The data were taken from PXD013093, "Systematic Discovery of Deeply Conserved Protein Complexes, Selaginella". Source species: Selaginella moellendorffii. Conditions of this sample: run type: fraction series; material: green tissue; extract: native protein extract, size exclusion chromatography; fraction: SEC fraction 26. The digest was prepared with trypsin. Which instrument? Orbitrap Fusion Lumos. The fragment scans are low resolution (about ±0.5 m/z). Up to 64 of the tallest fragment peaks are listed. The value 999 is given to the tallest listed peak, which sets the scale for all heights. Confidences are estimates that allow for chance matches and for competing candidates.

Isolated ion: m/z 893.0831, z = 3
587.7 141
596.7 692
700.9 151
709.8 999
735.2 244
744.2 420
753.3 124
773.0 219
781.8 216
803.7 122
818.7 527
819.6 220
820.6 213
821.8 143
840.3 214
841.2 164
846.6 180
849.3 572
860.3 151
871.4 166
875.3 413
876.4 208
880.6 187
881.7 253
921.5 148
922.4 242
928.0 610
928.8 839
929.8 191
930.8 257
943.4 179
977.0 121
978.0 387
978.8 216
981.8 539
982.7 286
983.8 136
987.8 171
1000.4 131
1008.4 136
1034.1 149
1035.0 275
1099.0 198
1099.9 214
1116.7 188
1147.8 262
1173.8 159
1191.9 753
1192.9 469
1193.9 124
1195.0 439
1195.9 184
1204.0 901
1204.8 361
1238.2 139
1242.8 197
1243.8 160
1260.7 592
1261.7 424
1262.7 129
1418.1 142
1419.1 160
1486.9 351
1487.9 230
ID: NDNSHGTNFEGSPEPIYGTQFLPR
Reliability: 0.90
Other possibilities: none in contention
PTMs: none
Bond coverage: 7 of 23
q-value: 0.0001
Measured neutral mass: 2676.227 Da
Order not fixed by the main ion series: N1-E10, P13-E14, P15-I16, G18-L22, P23-R24
Peaks accounted for:
587.7 141 ?
596.7 692 y10(2+)
700.9 151 ?
709.8 999 y12(2+)
735.2 244 ?
744.2 420 b14(2+)
753.3 124 y13(2+)
773.0 219 ?
781.8 216 y14(2+)
803.7 122 ?
818.7 527 y7
819.6 220 y7 isotope
820.6 213 ?
821.8 143 ?
840.3 214 ?
841.2 164 ?
846.6 180 ?
849.3 572 b16(2+)
860.3 151 ?
871.4 166 ?
875.3 413 ?
876.4 208 ?
880.6 187 ?
881.7 253 ?
921.5 148 ?
922.4 242 ?
928.0 610 ?
928.8 839 ?
929.8 191 ?
930.8 257 b17(2+)
943.4 179 ?
977.0 121 ?
978.0 387 ?
978.8 216 ?
981.8 539 y8
982.7 286 y8 isotope
983.8 136 ?
987.8 171 ?
1000.4 131 ?
1008.4 136 ?
1034.1 149 ?
1035.0 275 ?
1099.0 198 ?
1099.9 214 ?
1116.7 188 b10
1147.8 262 ?
1173.8 159 b11 or y10-18
1191.9 753 y10
1192.9 469 y10 isotope
1193.9 124 ?
1195.0 439 ?
1195.9 184 ?
1204.0 901 b22(2+)
1204.8 361 ?
1238.2 139 ?
1242.8 197 ?
1243.8 160 ?
1260.7 592 b12
1261.7 424 b12 isotope
1262.7 129 ?
1418.1 142 y12
1419.1 160 ?
1486.9 351 b14
1487.9 230 b14 isotope